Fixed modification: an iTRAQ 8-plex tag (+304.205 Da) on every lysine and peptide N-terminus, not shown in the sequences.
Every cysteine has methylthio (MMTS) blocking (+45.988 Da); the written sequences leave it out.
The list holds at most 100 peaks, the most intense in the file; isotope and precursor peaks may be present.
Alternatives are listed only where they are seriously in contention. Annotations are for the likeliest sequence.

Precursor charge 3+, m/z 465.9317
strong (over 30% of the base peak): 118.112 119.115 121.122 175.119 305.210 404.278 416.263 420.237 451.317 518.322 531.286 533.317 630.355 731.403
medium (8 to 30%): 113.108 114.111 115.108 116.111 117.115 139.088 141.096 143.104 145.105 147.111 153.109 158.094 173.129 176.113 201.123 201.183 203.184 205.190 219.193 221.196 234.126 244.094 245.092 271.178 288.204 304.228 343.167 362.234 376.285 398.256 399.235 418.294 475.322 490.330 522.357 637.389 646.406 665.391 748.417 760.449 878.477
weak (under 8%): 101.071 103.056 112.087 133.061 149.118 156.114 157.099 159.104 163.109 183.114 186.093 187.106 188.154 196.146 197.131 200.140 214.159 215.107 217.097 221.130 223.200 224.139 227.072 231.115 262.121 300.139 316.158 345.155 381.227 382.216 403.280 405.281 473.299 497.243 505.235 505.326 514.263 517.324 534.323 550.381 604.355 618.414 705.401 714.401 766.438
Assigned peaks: 175.119 -> y1, 288.204 -> y2, 416.263 -> y3, 531.286 -> y4, 630.355 -> y5, 731.403 -> y6, 878.477 -> y7, 404.278 -> b1, 518.322 -> b2, 665.391 -> b3, 766.438 -> b4, 158.094 -> y1-NH3, 271.178 -> y2-NH3, 399.235 -> y3-NH3, 514.263 -> y4-NH3, 748.417 -> b4-H2O, 376.285 -> a1, 490.330 -> a2, 637.389 -> a3, 173.129 -> TV-CO internal, 183.114 -> TV-H2O internal, 201.123 -> TV internal, 244.094 -> DQ internal, 262.121 -> NF internal, 101.071 -> Q immonium, 112.087 -> R-NH3 immonium, 305.210 -> cleaved tag, 113.108 -> reporter ion, 114.111 -> reporter ion, 115.108 -> reporter ion, 116.111 -> reporter ion, 117.115 -> reporter ion, 118.112 -> reporter ion, 119.115 -> reporter ion, 121.122 -> reporter ion, 405.281 -> b1 isotope
Assignment: VNFTVDQIR (0.99)
Mods: only the fixed ones
Elemental formula: C55[13C]7H102N17[15N]O18
Calculated monoisotopic mass: 1394.7825 Da
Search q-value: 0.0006
Species: Homo sapiens
Observed mass: 1394.773 Da
Order not shown by the fragments: none

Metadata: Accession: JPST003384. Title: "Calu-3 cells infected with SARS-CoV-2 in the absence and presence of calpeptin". Organism: Homo sapiens. Sample conditions: strain: Calu-3; material: cells. Digestion of the proteins employed trypsin. These spectra were measured on TripleTOF 5600.